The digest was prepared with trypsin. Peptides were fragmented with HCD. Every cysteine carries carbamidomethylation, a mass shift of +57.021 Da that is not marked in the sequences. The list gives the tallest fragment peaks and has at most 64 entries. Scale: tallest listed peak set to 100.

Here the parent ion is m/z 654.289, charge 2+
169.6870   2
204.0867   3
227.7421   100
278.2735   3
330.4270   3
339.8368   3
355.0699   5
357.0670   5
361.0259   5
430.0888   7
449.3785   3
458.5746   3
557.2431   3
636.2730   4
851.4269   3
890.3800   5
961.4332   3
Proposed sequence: ASTSAGGAEQADDK (possible, 60%)
Neutral mass: 1306.563 Da
Peaks accounted for:
- y9, 890.3800
- y10, 961.4332